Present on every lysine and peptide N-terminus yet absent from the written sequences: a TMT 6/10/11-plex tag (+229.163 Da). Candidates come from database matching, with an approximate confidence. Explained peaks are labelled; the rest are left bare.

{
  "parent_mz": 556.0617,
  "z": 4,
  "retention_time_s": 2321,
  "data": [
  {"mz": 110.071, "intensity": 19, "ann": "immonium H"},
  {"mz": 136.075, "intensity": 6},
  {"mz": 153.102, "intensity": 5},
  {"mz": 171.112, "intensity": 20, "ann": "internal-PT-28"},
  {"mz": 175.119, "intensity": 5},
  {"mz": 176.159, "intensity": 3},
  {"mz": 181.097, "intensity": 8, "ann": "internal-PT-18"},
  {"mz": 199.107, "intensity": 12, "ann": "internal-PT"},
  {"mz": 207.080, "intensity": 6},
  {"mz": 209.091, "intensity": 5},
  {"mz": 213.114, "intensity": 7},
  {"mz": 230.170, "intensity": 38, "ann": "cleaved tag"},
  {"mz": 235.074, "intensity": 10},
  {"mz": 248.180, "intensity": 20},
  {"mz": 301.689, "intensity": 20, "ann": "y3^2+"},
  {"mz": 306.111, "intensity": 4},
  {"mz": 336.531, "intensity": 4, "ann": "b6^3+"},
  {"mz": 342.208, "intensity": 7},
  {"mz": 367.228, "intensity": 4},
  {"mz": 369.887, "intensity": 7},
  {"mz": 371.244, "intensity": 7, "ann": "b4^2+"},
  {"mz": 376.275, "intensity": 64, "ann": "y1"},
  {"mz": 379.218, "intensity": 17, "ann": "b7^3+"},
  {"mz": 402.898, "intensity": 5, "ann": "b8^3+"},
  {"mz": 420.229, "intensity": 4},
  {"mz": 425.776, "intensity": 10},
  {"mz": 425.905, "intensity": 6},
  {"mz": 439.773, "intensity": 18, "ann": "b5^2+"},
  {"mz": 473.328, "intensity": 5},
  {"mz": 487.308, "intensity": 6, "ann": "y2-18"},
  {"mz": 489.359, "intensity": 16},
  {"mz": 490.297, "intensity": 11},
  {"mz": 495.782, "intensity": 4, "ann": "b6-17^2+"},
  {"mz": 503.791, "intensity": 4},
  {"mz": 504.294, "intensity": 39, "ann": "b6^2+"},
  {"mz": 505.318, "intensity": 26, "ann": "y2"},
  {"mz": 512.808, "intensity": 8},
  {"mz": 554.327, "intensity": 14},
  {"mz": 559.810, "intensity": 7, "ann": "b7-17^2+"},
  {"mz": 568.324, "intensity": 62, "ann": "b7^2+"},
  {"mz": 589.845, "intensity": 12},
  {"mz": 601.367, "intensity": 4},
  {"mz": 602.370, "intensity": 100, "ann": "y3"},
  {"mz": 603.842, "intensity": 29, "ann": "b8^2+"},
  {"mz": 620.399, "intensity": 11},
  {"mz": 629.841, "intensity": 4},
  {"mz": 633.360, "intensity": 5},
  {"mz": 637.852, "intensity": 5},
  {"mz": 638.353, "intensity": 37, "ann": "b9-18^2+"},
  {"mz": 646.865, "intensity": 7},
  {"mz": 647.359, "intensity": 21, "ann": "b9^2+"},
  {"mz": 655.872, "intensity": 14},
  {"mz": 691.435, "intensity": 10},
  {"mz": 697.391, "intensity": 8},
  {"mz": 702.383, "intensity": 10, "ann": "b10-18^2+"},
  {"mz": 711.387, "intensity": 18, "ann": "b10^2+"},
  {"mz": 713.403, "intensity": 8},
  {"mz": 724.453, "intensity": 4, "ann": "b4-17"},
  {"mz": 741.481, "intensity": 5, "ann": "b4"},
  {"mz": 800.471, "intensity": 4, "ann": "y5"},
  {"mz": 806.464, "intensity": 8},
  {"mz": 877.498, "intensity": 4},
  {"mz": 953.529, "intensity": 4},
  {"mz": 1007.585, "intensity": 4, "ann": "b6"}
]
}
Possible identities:
* LRLEHEQASQPTPEK 99%
PTMs: only the fixed ones | Formula: C91[13C]8H163N25[15N]2O30 | Monoisotopic mass: 2220.2268 Da | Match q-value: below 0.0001 | Measured neutral mass: 2220.218 Da | Order taken from the database: L1-E4, P11-T12

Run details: Origin (species): Equus caballus. The digestion used trypsin. These spectra were measured on Q Exactive HF.